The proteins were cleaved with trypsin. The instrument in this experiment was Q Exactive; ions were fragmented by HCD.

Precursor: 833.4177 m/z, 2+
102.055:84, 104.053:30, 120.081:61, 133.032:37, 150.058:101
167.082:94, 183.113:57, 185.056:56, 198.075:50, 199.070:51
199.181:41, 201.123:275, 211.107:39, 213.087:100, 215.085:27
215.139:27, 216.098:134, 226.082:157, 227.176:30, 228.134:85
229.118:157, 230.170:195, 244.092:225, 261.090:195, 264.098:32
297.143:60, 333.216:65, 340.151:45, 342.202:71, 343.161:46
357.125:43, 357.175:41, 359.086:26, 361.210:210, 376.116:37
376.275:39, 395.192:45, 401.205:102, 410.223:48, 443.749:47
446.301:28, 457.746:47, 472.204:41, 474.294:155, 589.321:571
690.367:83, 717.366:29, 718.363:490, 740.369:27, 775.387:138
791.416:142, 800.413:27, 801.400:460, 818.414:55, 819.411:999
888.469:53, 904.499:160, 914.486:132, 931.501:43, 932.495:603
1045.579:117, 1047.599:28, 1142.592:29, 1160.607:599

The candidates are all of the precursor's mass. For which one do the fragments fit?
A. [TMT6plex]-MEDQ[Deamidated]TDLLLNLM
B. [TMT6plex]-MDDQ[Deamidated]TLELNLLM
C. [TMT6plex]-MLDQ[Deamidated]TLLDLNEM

[TMT6plex]-MLDQ[Deamidated]TLLDLNEM, candidate C.

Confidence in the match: near certain
Peak annotations:
102.055 Imm-E
104.053 Imm-M
150.058 y1
199.181 internal LL-CO
201.123 internal LD-CO
215.139 internal TL
216.098 internal NE-CO
226.082 internal NE-H2O
227.176 internal LL
228.134 internal LN
229.118 internal LD
230.170 tag ion
244.092 internal NE
261.090 y2-H2O
333.216 a1
342.202 internal LLD
343.161 internal DLN
357.175 internal LNE
361.210 b1
376.116 y3-NH3
446.301 a2
472.204 internal DLNE
474.294 b2
589.321 b3
690.367 a4
718.363 b4
791.416 a5
801.400 b5-H2O
819.411 b5
904.499 a6
914.486 b6-H2O
932.495 b6
1045.579 b7
1142.592 b8-H2O
1160.607 b8